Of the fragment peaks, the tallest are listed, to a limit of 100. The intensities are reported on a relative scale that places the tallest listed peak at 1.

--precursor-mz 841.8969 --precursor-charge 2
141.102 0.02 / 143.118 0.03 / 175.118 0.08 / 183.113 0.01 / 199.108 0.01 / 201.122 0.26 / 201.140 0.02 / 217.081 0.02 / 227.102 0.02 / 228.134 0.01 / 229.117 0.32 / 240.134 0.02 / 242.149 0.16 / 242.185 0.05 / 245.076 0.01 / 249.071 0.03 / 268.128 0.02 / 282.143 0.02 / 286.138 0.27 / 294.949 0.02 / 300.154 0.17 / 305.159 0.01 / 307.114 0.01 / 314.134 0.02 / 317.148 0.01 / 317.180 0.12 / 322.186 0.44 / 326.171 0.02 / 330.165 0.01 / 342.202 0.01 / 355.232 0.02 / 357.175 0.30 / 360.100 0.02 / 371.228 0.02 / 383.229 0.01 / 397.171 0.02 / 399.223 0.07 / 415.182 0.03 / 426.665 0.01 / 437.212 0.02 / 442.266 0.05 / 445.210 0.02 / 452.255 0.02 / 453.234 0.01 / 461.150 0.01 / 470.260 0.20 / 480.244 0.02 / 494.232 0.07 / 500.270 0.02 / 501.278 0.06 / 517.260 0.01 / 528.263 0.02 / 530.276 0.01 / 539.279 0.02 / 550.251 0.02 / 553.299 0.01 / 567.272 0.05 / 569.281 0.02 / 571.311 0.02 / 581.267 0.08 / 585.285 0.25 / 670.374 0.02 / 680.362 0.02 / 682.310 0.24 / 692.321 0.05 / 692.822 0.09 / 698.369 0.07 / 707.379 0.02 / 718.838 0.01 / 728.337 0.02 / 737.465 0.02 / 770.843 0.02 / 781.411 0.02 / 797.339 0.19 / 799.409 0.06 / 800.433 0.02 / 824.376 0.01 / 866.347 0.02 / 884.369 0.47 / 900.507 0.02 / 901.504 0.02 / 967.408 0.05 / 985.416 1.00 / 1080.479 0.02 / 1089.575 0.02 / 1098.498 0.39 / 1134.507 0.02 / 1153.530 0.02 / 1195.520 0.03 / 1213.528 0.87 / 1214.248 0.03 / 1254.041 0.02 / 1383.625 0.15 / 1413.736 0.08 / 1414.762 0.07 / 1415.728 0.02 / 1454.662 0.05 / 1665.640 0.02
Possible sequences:
1. DLAK[Acetyl]DITSDTSGDFR - near certain, 99%
Mods: acetylation on K4
Explained intensity: 84%
Bond coverage: 13 of 14
Protein: Annexin A1 (ANXA1, P04083)
Organism: Homo sapiens
Observed mass: 1681.779 Da
Stretches of unproven order: D1-L2
Labelled peaks: 175.118 is y1 | 322.186 is y2 | 437.212 is y3 | 494.232 is y4 | 581.267 is y5 | 682.310 is y6 | 797.339 is y7 | 884.369 is y8 | 985.416 is y9 | 1098.498 is y10 | 1213.528 is y11 | 1383.625 is y12 | 692.321 is y12 2+ | 1454.662 is y13 | 229.117 is b2 | 300.154 is b3 | 470.260 is b4 | 585.285 is b5 | 698.369 is b6 | 799.409 is b7 | 305.159 is y2-NH3 | 967.408 is y9-H2O | 1195.520 is y11-H2O | 718.838 is y13-H2O 2+ | 282.143 is b3-H2O | 453.234 is b4-NH3 | 567.272 is b5-H2O | 680.362 is b6-H2O | 781.411 is b7-H2O | 201.122 is a2 | 442.266 is a4 | 670.374 is a6 | 217.081 is int. DT | 242.149 is int. AK[Acetyl] | 286.138 is int. K[Acetyl]D | 330.165 is int. DIT | 355.232 is int. LAK[Acetyl] | 357.175 is int. AK[Acetyl]D | 399.223 is int. K[Acetyl]DI | 500.270 is int. K[Acetyl]DIT | 143.118 is K(ac) immonium | 692.822 is y12 2+ iso1

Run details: organism=Homo sapiens. Recorded for this sample: run type: fraction series; strain: Jurkat; material: cell lysate; extract: ubiquitinated peptides (COFRADIC enrichment); method: Q Exactive. The proteins underwent trypsin digestion. Fragmentation method: HCD.